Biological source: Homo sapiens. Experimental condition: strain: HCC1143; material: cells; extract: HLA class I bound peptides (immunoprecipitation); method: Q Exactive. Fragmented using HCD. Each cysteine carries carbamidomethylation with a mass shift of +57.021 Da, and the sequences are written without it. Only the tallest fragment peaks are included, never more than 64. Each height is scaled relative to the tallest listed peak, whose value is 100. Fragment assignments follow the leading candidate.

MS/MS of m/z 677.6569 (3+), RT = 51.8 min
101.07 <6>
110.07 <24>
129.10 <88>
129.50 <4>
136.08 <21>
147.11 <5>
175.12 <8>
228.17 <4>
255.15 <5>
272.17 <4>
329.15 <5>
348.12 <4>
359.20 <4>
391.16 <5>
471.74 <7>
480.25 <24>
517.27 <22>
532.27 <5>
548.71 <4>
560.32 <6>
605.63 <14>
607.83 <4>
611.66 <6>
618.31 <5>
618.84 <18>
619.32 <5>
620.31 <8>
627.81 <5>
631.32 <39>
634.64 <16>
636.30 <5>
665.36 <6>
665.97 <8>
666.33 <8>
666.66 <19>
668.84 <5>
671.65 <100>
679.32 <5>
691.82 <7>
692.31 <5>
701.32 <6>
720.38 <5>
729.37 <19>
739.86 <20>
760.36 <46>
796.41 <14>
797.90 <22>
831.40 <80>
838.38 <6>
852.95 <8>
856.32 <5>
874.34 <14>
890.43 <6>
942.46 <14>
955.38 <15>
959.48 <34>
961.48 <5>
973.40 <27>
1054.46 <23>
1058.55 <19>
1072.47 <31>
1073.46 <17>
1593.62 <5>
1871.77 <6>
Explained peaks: 110.07 is imm H, 136.08 is imm Y, 175.12 is y_1+, 228.17 is int VK, 255.15 is y_2-NH3+, 272.17 is y_2+, 359.20 is y_3+, 471.74 is y_9-NH3++, 480.25 is y_9++, 517.27 is y_5+, 605.63 is y_17+++, 607.83 is y_12++, 631.32 is y_6+, 634.64 is y_18+++, 636.30 is b_12++, 671.65 is precursor-H2O+++, 691.82 is b_13-H2O++, 692.31 is b_13-NH3++, 720.38 is y_14-H2O++, 729.37 is y_14++, 760.36 is y_7+, 797.90 is y_15++, 831.40 is y_8+, 856.32 is b_8-H2O+, 874.34 is b_8+, 942.46 is y_9-NH3+, 955.38 is b_9-H2O+, 959.48 is y_9+, 973.40 is b_9+, 1054.46 is b_10-H2O+, 1058.55 is y_10+, 1072.47 is b_10+
Call: ESGYHENGVVKAENGTSPR, 99%
Modifications: none | Elemental formula: C84H131N27O32 | Theoretical neutral mass: 2029.9453 Da | Precursor mass error: +1.7 ppm | Source protein: Translocating chain-associated membrane protein 2 (TRAM2, Q15035) | Location: 345-363 | Measured neutral mass: 2029.949 Da | Order not shown by the fragments: G3-Y4, E6-N7, G15-T16